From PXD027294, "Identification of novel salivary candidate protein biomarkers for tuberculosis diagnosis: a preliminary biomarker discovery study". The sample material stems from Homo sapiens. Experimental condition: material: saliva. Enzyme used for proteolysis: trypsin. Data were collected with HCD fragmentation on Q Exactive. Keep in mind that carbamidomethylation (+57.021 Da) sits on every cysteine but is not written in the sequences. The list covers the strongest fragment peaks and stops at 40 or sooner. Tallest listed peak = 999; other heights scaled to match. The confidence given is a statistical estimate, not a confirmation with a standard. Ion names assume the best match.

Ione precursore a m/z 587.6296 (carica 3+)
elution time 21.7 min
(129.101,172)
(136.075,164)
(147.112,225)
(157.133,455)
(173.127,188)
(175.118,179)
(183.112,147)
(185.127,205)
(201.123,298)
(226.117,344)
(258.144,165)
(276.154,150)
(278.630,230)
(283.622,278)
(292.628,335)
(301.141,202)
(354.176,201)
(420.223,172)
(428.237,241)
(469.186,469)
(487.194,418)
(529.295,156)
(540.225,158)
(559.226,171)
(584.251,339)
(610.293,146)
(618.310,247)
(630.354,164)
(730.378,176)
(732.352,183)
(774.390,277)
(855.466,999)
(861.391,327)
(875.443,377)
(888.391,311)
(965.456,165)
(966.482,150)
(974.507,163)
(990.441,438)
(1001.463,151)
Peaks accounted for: y1 = 147.11 | y5 = 630.35 | y7 = 855.47 | y7^2 = 428.24 | b2 = 226.12 | b4 = 487.19 | b5 = 584.25 | y1-H2O = 129.10 | y8-NH3 = 966.48 | b4-H2O = 469.19 | b8-H2O = 888.39 | internal-QPQ = 354.18 | internal-PPPQ = 420.22 | internal-PQQQQ = 610.29
Ranking:
  QPCTPPPQPQQQQVK (prob. 0.90)
Calculated mass: 1759.8676 Da | Precursor mass error: -0.3 ppm | Bond coverage: 6 of 14 | Source protein: Cornifin-A (SPRR1A, P35321) | Position in protein: 8-22 | Measured neutral mass: 1759.867 Da